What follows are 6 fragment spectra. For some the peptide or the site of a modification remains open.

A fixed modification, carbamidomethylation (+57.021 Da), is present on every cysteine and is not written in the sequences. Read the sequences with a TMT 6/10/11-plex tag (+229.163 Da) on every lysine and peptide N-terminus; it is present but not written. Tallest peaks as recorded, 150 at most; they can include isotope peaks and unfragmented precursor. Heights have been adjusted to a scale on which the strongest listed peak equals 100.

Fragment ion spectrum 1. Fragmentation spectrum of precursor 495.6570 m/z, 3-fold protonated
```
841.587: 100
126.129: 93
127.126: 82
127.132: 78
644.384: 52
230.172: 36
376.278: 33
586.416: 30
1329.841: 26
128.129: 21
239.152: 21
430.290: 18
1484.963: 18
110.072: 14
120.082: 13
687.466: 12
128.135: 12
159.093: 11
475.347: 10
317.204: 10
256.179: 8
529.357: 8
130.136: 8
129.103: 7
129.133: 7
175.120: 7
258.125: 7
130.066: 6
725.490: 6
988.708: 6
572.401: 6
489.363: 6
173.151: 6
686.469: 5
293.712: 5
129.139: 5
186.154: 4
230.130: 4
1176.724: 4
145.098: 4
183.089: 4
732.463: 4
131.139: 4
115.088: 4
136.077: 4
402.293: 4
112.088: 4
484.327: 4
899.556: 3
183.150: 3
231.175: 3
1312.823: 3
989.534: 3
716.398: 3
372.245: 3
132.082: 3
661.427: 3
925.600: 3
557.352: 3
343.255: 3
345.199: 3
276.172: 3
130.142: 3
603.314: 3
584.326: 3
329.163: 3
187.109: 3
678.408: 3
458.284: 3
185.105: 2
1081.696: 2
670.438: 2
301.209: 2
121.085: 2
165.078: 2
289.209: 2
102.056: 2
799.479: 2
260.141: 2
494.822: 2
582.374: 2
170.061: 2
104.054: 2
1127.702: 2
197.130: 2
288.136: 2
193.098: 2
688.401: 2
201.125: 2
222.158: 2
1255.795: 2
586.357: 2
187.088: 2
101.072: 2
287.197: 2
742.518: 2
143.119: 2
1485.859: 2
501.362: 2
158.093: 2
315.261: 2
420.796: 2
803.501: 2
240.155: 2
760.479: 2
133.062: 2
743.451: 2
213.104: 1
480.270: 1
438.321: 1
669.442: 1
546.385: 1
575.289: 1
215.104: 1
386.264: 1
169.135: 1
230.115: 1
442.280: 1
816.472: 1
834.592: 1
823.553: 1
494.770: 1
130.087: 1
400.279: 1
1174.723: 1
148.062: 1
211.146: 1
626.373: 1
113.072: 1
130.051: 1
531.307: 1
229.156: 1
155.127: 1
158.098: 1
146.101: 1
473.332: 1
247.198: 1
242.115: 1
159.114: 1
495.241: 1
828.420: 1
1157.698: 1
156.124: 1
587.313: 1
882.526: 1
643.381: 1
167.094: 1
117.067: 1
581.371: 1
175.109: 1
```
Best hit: SLVDVRPIK [99%]
Mods: only the fixed ones | Molecular formula: C62[13C]8H123N15[15N]2O17 | Calculated monoisotopic mass: 1483.9492 Da | Bonds covered: 8 of 8 | Species: Cupriavidus necator | Measured neutral mass: 1483.949 Da | Residues whose order the peaks leave open: none
Peak assignments: imm. R-NH3 112.088, reporter ion 126.129, reporter ion 127.126, reporter ion 127.132, reporter ion 128.129, reporter ion 128.135, reporter ion 129.133, reporter ion 129.139, reporter ion 130.136, reporter ion 130.142, reporter ion 131.139, PI-CO internal 183.150, VD-CO internal 187.109, PI internal 211.146, VD internal 215.104, cleaved tag 230.172, cleaved tag 13C 231.175, VR internal 256.179, a1 289.209, y3++ 293.712, b1 317.204, y1 376.278, a2 402.293, b2 430.290, y2 489.363, a3 501.362, b3 529.357, y3 586.416, b4-H2O 626.373, b4 644.384, y4-NH3 725.490, y4 742.518, b5 743.451, y5 841.587, b6-NH3 882.526, b6 899.556, precursor 1484.963

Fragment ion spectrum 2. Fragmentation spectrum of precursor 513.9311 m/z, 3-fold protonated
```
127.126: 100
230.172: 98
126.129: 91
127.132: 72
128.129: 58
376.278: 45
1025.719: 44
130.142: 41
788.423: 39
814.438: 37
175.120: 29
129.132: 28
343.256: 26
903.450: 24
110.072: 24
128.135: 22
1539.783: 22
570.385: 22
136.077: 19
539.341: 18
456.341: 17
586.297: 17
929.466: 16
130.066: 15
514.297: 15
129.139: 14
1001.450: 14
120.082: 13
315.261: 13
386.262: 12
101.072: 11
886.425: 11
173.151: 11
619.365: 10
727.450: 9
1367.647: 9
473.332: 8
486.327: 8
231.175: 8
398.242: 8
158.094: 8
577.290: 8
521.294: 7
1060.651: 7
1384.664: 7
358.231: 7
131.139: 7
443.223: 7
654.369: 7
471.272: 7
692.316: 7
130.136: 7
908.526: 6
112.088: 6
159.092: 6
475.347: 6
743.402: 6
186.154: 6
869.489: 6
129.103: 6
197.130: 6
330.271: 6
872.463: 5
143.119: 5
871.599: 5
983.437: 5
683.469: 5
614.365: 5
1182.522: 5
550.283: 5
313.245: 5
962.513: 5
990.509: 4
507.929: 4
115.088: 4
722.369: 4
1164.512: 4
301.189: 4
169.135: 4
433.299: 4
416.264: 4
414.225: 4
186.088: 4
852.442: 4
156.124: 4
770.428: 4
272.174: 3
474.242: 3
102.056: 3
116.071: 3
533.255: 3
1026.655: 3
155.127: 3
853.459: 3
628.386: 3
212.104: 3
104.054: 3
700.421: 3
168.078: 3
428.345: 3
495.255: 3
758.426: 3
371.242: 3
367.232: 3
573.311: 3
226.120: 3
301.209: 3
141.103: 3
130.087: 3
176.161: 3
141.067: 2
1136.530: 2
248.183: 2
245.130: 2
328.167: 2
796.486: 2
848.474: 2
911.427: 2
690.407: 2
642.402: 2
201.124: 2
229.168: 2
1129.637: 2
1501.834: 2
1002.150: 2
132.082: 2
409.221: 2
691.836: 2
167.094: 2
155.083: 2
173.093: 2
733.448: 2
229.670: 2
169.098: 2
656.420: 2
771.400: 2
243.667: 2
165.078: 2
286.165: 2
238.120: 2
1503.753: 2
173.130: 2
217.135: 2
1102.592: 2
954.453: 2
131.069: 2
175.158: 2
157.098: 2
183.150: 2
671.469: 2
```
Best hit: QYVIDDYK plus a calcium ion in place of two protons (+37.947 Da), site not determined [90%]
Species: Cupriavidus necator | Measured neutral mass: 1538.771 Da
Peak assignments: imm. Q 101.072, reporter ion 126.129, reporter ion 127.126, reporter ion 127.132, reporter ion 128.129, reporter ion 128.135, reporter ion 129.132, reporter ion 129.139, reporter ion 130.136, reporter ion 130.142, reporter ion 131.139, imm. Y 136.077, cleaved tag 230.172, cleaved tag 13C 231.175, b1 358.231, y1 376.278, precursor-H2O+++ 507.929, b2 521.294, y2 539.341, y3 654.369, b4 733.448, b5 886.425, b6-H2O 983.437, b6 1001.450, b7 1164.512, precursor 1539.783

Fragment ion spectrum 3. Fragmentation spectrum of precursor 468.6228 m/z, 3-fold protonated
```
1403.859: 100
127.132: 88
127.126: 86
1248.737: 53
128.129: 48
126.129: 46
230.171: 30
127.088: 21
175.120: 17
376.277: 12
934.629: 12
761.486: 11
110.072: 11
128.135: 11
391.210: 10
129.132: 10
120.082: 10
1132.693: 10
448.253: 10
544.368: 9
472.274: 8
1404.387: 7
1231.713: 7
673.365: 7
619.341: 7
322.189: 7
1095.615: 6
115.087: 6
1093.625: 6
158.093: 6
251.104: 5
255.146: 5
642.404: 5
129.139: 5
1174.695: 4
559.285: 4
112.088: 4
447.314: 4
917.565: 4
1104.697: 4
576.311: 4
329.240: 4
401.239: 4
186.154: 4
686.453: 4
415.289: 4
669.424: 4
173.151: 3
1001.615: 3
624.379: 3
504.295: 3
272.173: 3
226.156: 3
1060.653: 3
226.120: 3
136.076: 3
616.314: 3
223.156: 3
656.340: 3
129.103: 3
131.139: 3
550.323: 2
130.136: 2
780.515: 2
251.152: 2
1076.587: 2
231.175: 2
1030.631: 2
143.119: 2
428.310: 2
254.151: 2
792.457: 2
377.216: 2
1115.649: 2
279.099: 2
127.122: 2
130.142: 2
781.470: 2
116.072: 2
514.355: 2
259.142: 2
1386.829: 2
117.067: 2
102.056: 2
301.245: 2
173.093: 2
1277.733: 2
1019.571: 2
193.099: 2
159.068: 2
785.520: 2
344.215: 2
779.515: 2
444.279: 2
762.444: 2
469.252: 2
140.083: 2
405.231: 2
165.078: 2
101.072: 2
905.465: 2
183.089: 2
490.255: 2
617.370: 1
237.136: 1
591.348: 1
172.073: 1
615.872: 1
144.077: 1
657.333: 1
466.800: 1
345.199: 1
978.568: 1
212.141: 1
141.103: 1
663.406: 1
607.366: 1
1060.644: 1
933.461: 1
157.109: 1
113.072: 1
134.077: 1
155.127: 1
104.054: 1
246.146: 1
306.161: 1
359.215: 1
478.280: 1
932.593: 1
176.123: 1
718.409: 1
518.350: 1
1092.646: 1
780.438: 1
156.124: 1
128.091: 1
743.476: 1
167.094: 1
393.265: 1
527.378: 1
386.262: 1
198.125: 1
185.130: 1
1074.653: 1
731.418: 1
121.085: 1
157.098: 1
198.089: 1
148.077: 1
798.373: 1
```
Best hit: NGAFVGKPR [99%]
Mods: only the fixed ones | Molecular formula: C58[13C]8H108N16[15N]2O15 | Calculated monoisotopic mass: 1402.8451 Da | Bonds covered: 7 of 8 | Species: Cupriavidus necator | Measured neutral mass: 1402.847 Da | Residues whose order the peaks leave open: G6-K7
Peak assignments: imm. R-NH3 112.088, imm. F 120.082, imm. F 13C 121.085, reporter ion 126.129, reporter ion 127.122, reporter ion 127.126, reporter ion 127.132, reporter ion 128.129, reporter ion 128.135, reporter ion 129.132, reporter ion 129.139, reporter ion 130.136, reporter ion 130.142, reporter ion 131.139, y1-H2O 157.109, y1-NH3 158.093, y1 175.120, y1 13C 176.123, cleaved tag 230.171, cleaved tag 13C 231.175, y2-NH3 255.146, y2 272.173, b1 344.215, y5++ 393.265, b2 401.239, a3 444.279, y6++ 466.800, b3 472.274, a4 591.348, b4 619.341, y4-NH3 669.424, y4 686.453, b5 718.409, y5 785.520, y6 932.593, y8 1060.653, a7 1104.697, b7 1132.693, precursor 1403.859

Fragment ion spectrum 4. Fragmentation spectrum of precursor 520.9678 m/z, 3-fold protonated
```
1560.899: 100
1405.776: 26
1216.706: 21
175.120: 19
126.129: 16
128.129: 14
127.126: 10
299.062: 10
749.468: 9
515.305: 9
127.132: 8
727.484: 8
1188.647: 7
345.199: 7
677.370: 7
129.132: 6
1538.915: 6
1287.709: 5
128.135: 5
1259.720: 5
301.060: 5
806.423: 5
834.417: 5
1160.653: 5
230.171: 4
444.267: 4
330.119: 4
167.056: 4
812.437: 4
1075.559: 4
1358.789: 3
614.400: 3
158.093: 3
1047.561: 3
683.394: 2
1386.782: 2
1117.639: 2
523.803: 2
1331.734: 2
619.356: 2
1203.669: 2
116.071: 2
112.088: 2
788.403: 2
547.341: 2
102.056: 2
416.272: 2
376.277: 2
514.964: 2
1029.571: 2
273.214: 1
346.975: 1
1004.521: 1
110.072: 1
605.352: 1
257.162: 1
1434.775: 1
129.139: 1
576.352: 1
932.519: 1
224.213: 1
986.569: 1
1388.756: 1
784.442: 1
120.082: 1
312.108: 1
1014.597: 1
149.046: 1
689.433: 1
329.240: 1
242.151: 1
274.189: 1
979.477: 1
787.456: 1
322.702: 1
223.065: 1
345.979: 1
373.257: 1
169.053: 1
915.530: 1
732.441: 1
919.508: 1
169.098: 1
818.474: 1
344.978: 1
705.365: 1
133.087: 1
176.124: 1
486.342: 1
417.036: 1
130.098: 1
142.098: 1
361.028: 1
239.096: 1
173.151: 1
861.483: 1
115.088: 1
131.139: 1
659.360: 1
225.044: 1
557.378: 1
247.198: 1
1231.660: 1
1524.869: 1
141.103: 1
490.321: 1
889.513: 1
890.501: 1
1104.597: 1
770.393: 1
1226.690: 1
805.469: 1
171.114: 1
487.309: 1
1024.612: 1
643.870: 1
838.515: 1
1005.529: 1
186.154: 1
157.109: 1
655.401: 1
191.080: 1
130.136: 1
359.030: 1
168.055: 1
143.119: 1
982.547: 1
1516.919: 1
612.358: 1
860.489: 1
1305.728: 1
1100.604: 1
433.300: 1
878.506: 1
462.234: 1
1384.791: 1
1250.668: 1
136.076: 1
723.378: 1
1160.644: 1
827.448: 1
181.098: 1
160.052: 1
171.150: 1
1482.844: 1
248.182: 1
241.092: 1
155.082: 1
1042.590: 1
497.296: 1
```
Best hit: DVAPAELGALVVR, carrying a sodium ion in place of a proton (+21.982 Da) at an undetermined site [90%]
Species: Cupriavidus necator | Measured neutral mass: 1559.882 Da
Peak assignments: imm. R-NH3 112.088, reporter ion 126.129, reporter ion 127.126, reporter ion 127.132, reporter ion 128.129, reporter ion 128.135, reporter ion 129.132, reporter ion 129.139, reporter ion 130.136, reporter ion 131.139, y1-H2O 157.109, y1-NH3 158.093, y1 175.120, y1 13C 176.124, cleaved tag 230.171, LGA internal 242.151, y2-NH3 257.162, y2 274.189, b1 345.199, y3 373.257, a2 416.272, b2 444.267, y4 486.342, a3 487.309, b3-H2O 497.296, precursor-H2O+++ 514.964, b3 515.305, y10++ 523.803, y5 557.378, b4 612.358, y6 614.400, a5 655.401, b5 683.394, y7 727.484, a6 806.423, b6 834.417, y8-H2O 860.489, y8-NH3 861.483, y8 878.506, y9-NH3 932.519, b8 1004.521, b8 13C 1005.529, y10-NH3 1029.571, a9 1047.561, b9 1075.559, y11-NH3 1100.604, y11 1117.639, a10 1160.653, b10 1188.647, y12 1216.706, a11 1259.720, b11 1287.709, a12 1358.789, b12 1386.782, precursor 1560.899

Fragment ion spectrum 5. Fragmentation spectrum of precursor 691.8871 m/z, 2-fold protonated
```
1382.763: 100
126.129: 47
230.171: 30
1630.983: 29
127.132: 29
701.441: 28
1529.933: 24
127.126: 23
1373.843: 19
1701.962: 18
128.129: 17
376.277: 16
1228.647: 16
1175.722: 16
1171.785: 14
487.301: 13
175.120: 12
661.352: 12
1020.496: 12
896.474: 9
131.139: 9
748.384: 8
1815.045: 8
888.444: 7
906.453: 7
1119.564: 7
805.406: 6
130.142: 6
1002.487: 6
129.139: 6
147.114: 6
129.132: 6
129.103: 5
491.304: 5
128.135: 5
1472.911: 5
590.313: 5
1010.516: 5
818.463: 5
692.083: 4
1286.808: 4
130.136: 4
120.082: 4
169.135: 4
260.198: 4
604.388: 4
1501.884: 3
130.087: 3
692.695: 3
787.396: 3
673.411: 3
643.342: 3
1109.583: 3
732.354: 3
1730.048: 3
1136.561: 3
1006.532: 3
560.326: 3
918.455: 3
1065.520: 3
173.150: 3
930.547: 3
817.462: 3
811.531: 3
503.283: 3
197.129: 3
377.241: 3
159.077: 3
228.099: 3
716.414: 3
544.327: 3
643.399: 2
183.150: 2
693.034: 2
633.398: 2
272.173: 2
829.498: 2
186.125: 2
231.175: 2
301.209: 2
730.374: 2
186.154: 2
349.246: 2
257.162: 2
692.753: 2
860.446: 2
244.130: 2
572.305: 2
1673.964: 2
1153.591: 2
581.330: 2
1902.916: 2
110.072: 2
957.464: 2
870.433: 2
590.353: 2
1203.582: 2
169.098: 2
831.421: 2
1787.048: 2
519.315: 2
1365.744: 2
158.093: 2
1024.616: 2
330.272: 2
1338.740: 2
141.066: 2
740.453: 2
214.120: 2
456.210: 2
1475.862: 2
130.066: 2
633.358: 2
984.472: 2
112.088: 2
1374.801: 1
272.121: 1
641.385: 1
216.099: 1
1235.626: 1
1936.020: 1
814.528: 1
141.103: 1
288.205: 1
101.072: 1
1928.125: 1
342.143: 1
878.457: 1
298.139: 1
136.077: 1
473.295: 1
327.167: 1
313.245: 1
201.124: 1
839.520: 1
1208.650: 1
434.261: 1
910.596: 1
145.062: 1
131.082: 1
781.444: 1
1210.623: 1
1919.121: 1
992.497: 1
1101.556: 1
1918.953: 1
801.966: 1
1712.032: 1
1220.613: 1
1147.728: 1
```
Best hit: FGFTVDNVVR [75%]
Measured neutral mass: 1381.760 Da
Peak assignments: imm. R-NH3 112.088, imm. F 120.082, reporter ion 126.129, reporter ion 127.126, reporter ion 127.132, reporter ion 128.129, reporter ion 128.135, reporter ion 129.132, reporter ion 129.139, reporter ion 130.136, reporter ion 130.142, reporter ion 131.139, y1-NH3 158.093, y1 175.120, cleaved tag 230.171, cleaved tag 13C 231.175, y2-NH3 257.162, a1 349.246, b1 377.241, b2 434.261, y4 487.301, b3 581.330, b5 781.444, b6-H2O 878.457, b6 896.474, b7-H2O 992.497, y9 1006.532, b7 1010.516, b8 1109.583, b9 1208.650, precursor 1382.763

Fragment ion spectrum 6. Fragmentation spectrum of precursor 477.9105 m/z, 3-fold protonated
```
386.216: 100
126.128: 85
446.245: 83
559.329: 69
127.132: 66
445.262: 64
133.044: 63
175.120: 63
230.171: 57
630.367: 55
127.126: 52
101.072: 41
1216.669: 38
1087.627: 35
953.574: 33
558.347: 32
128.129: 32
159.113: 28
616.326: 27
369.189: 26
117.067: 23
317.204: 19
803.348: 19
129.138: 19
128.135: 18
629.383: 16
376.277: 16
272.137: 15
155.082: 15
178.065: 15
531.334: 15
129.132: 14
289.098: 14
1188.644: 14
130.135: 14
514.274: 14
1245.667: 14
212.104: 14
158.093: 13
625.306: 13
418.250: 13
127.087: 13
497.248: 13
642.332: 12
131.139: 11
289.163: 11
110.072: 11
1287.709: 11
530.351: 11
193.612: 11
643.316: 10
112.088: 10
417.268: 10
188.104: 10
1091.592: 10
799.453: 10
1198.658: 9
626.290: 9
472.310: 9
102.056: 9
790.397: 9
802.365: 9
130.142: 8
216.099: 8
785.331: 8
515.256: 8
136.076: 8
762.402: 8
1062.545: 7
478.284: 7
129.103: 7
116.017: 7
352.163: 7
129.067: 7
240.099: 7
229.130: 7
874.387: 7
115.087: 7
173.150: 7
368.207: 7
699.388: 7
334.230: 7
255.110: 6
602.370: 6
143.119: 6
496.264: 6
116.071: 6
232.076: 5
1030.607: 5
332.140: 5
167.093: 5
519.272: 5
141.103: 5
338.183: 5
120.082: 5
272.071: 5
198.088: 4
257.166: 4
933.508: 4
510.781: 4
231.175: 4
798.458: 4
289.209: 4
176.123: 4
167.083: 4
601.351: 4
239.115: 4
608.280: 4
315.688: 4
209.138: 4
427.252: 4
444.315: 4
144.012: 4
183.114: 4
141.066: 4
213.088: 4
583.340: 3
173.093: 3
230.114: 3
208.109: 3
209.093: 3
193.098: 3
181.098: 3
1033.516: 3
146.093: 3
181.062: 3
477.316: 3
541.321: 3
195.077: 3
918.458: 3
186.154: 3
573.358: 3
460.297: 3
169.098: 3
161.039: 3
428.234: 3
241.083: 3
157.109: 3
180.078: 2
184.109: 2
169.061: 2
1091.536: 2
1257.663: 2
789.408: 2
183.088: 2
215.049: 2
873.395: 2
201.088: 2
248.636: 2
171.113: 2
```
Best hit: SQ[Deamidated]IACQQPNR [50%]; or SQIACQ[Deamidated]QPNR [15%]
The site of the modification is ambiguous.
Measured neutral mass: 1430.710 Da
Peak assignments (first sequence): imm. Q 101.072, imm. R-NH3 112.088, reporter ion 126.128, reporter ion 127.126, reporter ion 127.132, reporter ion 128.129, reporter ion 128.135, reporter ion 129.132, reporter ion 129.138, reporter ion 130.135, reporter ion 130.142, reporter ion 131.139, imm. C(cam) 133.044, y1-H2O 157.109, y1-NH3 158.093, y1 175.120, y1 13C 176.123, y3++ 193.612, cleaved tag 230.171, cleaved tag 13C 231.175, y2-NH3 272.137, y2 289.163, a1 289.209, b1 317.204, y3-H2O 368.207, y3-NH3 369.189, y3 386.216, a2 418.250, b2-H2O 428.234, b2 446.245, y4-H2O 496.264, y4-NH3 497.248, y4 514.274, a3 531.334, b3-H2O 541.321, b3 559.329, a4 602.370, y5-NH3 625.306, b4 630.367, y5 642.332, a5 762.402, y6-NH3 785.331, b5 790.397, y6 802.365, y7 873.395, b6 918.458

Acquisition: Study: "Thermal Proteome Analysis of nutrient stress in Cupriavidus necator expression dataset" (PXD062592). organism=Cupriavidus necator H16. The proteins were cleaved with trypsin. Note that the instrument was Q Exactive. Fragment m/z values are singly charged equivalents where a charge could be assigned, and as recorded otherwise.